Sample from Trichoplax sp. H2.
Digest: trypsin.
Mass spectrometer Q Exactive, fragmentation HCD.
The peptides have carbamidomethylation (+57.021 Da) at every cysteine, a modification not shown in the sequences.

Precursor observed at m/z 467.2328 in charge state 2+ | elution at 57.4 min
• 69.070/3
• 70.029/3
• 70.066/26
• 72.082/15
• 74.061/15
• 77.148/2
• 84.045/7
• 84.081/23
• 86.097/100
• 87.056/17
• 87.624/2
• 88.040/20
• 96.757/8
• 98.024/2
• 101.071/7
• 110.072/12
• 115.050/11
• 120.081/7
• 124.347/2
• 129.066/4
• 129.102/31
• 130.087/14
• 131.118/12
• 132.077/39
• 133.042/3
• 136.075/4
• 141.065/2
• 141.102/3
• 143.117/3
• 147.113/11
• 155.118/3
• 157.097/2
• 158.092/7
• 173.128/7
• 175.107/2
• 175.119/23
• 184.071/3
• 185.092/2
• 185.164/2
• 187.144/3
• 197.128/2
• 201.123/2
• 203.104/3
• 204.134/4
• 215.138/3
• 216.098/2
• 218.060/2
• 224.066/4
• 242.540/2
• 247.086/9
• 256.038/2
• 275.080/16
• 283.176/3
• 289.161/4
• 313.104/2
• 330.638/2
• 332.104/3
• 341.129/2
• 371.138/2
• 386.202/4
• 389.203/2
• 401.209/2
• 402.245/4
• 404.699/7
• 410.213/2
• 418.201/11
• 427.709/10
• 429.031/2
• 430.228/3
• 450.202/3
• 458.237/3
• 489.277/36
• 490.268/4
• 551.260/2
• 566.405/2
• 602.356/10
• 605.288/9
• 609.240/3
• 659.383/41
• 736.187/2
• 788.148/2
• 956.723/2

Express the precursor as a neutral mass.
First m/z − 1.00728, then × 2: 932.451 Da.

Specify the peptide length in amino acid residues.
Number of residues: 8.

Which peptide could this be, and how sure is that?
* NCGISNIR [confident]

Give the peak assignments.
86.097 imm. L/I, 87.056 a1, 133.042 imm. C(cam), 158.092 y1-NH3, 175.119 y1, 247.086 a2, 275.080 b2, 332.104 b3, 401.209 y7-H2O++, 402.245 y3, 410.213 y7++, 489.277 y4, 602.356 y5, 659.383 y6

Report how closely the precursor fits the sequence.
The error is +1.3 ppm relative to the theoretical m/z of 467.2322.

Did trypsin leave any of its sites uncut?
None were missed.